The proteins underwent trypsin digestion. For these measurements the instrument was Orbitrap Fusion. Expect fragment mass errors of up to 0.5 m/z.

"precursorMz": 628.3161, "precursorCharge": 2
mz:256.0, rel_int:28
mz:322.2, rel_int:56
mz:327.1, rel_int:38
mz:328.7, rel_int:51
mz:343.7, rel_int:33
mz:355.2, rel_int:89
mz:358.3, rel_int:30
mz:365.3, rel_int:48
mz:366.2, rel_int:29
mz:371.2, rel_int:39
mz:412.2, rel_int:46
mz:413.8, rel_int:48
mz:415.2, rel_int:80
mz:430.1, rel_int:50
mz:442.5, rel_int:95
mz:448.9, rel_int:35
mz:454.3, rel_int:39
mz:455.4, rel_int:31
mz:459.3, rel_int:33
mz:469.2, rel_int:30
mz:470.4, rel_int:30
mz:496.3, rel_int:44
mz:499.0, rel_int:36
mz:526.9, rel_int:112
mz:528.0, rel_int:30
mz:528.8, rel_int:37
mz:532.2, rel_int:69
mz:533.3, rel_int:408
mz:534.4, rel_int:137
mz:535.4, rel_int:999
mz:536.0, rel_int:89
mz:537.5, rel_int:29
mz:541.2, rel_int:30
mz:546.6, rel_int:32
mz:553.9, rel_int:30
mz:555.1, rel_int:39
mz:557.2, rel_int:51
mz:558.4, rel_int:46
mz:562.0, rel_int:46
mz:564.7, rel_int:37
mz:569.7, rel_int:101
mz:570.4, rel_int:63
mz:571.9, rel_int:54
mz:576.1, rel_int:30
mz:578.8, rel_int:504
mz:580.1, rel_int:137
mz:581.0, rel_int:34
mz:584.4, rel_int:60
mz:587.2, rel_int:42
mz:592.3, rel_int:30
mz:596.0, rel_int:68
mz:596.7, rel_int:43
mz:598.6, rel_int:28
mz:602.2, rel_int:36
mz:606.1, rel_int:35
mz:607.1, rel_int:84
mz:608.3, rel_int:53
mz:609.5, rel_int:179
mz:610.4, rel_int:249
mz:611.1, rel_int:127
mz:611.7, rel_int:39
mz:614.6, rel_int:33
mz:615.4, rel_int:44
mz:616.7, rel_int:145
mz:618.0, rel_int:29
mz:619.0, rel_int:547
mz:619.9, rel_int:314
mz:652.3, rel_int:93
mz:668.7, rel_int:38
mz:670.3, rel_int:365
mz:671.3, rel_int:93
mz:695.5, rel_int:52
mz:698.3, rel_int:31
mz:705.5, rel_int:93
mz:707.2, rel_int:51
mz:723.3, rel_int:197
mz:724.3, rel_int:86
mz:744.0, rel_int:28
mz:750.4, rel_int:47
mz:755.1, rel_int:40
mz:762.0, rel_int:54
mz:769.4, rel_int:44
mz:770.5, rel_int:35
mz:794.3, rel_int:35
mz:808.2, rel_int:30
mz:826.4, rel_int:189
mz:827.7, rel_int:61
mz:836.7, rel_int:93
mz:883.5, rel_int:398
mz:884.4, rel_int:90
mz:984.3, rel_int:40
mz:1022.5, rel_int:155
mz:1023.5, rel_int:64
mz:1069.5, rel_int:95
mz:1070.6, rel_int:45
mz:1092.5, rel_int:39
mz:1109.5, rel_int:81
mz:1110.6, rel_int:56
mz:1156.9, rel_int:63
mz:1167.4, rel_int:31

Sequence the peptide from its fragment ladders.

Neutral mass 1254.618 Da (precursor m/z 628.3161, 2+).

For the y series, read from the C-terminus and start from water plus a proton (19.018):
y? 365.3: +346.3 = perhaps C(+57.02) + W (order unknown)
y? 533.3: +168.0 = perhaps A + P (order unknown)
y? 670.3: +137.0 = H
y? 769.4: +99.1 = V
y? 826.4: +57.0 = G
y? 883.5: +57.1 = G
y? 1069.5: +186.0 = W
The gap from the last y ion to the whole peptide (MH+) is 186.1, which corresponds to perhaps W, or A + D, or E + G, or S + V (order unknown)

b series read N-terminus first; origin at a proton (1.007):
b? 723.3: +722.3 = a stretch that the mass alone does not identify
b? 1022.5: +299.2 = perhaps L/I + W (order unknown)
b? 1109.5: +87.0 = S
From the final b ion to the full peptide (MH+, water subtracted): 128.1 = K/Q

Across the two ladders, b 1022.5 to the complement of y 365.3: 131.2 = M

So far the sequence reads [gap 186.1]WGGVH[gap 168.0]MS(K/Q), with masses in place of the unread parts.

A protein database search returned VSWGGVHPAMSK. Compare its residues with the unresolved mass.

186.1 = VS (calculated 186.100)
168.0 = PA (calculated 168.090)
Peptide mass: 1254.618 Da (calculated).

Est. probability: 99%
Annotation:
355.2 b3-H2O
365.3 y3
412.2 b4-H2O
442.5 y9 2+
459.3 a5
469.2 b5-H2O
533.3 y5
534.4 y5 iso1
535.4 y10 2+
578.8 y11 2+
619.0 precursor-H2O 2+
652.3 y6-H2O
670.3 y6
671.3 y6 iso1
723.3 b7
724.3 b7 iso1
769.4 y7
826.4 y8
883.5 y9
884.4 y9 iso1
1022.5 b10
1023.5 b10 iso1
1069.5 y10
1070.6 y10 iso1
1109.5 b11
1110.6 b11 iso1